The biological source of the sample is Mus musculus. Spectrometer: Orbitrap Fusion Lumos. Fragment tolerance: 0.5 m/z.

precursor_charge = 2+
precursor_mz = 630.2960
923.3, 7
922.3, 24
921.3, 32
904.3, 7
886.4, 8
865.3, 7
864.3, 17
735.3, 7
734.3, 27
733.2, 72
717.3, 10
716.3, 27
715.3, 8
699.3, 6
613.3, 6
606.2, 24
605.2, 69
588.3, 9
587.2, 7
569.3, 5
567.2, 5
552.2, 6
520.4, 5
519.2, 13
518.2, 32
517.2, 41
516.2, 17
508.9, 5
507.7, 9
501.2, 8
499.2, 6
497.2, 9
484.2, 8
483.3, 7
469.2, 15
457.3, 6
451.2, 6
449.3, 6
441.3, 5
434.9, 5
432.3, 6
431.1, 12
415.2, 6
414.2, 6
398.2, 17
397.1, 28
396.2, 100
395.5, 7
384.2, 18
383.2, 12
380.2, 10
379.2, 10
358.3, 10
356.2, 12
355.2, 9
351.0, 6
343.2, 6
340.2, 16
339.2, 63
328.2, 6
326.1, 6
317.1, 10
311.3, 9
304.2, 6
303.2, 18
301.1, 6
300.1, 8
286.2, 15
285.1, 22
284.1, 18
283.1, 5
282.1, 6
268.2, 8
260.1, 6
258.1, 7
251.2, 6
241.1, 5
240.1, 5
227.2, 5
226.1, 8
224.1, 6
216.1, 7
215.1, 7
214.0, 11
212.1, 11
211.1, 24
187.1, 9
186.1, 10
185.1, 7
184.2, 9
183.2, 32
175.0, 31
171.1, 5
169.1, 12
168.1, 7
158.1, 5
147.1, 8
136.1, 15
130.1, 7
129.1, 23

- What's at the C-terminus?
  Arginine (R).

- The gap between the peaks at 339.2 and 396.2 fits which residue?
  With a residue mass of 57.0, glycine (G) matches the gap of 57.0.

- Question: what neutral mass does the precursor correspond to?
  A neutral mass of 1258.577 Da follows from (m/z − 1.00728) × 2.

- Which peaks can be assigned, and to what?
  y1 +R 175.0 | y2 +Q 303.2 | y3 +Q 431.1 | y5 +SS 605.2 | y6 +Q 733.2 | y7 +M 864.3 | y8 +G 921.3 | b2 +(-17.03)-QV 211.1 | b3 +Q 339.2 | b4 +G 396.2 | y1-NH3 158.1 | y2-H2O 285.1 | y3-NH3 414.2 | y4-NH3 501.2 | y5-H2O 587.2 | y6-H2O 715.3 | y6-NH3 716.3 | b4-NH3 379.2 | a2 183.2 | a5 499.2 | b4 isotope 397.1 | y5 isotope 606.2 | y6-NH3 isotope 717.3 | y6 isotope 734.3 | y7 isotope 865.3 | y8 isotope 922.3

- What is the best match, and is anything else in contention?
  1) (-17.03)-QVQGMQSSQQR, probability 99%

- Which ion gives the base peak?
  m/z 396.2 corresponds to b4, i.e. the first 4 residues (QVQG), charge 1+.

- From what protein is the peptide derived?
  V-type proton ATPase subunit G 2 (Atp6v1g2, Q9WTT4), residues 80 to 90.